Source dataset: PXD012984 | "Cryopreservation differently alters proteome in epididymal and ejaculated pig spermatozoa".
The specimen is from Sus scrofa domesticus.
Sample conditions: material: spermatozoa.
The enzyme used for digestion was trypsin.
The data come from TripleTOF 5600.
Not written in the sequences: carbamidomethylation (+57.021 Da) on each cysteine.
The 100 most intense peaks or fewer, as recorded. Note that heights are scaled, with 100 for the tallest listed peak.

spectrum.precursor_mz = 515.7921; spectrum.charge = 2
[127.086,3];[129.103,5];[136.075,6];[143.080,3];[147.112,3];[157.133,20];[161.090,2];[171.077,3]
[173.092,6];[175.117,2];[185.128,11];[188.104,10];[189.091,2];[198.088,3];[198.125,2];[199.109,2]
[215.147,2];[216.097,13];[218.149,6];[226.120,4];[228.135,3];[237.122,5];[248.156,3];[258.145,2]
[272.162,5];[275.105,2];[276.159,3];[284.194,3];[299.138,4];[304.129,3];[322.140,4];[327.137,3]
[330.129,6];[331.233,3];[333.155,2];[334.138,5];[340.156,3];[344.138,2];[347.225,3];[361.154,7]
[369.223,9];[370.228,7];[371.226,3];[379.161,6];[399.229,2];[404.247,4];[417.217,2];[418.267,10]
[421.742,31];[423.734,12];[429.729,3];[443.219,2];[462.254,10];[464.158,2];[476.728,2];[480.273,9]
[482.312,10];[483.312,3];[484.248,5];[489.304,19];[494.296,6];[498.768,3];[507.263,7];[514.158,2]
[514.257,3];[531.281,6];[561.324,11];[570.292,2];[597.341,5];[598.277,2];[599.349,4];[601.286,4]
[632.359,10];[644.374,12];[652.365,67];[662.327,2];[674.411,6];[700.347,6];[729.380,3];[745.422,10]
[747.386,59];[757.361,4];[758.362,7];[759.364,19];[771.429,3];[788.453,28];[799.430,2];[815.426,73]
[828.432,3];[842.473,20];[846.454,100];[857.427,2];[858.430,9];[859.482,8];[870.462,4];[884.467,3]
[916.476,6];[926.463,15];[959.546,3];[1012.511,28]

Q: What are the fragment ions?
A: 147.112 y1 +K; 276.159 y2 +E; 404.247 y3 +K; 632.359 y5 +DL; 747.386 y6 +D; 846.454 y7 +V; 423.734 y7++; 959.546 y8 +L; 480.273 y8++; 185.128 b2 +AL; 284.194 b3 +V; 399.229 b4 +D; 884.467 b8; 129.103 y1-H2O; 258.145 y2-H2O; 729.380 y6-H2O; 828.432 y7-H2O; 157.133 a2; 371.226 a4; 330.129 internal VDD

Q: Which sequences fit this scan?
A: ALVDDLKEK
Confidence: firm